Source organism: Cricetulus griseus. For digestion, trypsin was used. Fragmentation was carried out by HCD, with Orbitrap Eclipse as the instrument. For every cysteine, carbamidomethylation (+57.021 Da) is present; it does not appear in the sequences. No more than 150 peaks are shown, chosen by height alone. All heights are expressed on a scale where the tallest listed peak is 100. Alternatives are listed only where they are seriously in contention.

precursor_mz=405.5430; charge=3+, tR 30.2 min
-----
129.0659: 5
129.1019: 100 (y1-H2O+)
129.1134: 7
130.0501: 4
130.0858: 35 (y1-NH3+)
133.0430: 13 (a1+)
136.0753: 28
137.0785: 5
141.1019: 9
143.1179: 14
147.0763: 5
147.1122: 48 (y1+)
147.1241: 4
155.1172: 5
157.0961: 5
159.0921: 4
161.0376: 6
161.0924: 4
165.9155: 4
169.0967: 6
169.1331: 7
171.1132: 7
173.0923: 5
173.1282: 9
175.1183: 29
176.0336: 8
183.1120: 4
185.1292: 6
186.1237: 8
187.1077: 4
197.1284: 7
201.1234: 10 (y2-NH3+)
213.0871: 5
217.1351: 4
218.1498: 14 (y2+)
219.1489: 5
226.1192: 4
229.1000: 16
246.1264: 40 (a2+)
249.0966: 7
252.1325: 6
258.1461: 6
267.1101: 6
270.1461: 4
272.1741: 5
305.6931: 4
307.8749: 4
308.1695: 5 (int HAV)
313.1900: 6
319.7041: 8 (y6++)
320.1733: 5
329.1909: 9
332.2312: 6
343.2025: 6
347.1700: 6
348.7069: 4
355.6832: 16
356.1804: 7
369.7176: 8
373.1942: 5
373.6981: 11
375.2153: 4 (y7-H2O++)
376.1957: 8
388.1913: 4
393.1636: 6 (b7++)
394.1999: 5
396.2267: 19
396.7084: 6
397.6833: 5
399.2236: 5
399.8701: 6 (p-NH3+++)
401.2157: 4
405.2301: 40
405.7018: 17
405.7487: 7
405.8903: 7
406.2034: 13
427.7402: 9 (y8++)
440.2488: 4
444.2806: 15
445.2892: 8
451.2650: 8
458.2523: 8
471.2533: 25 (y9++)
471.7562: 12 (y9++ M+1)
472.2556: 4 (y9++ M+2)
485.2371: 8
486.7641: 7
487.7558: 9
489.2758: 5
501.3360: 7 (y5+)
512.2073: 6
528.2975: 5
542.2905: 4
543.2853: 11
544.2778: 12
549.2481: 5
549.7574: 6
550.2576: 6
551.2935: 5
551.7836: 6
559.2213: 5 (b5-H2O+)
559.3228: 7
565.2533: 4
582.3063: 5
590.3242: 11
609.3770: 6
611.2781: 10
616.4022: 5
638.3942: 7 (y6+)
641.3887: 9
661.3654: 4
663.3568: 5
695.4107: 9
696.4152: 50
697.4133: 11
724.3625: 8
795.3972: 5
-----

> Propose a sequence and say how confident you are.
  CLSSEHAVIAK, almost certain

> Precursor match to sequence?
Calc. m/z 405.5448, error -4.4 ppm.

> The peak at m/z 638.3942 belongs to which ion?
Peak m/z 638.3942 -> y6+: the last 6 residues (HAVIAK), charge 1+.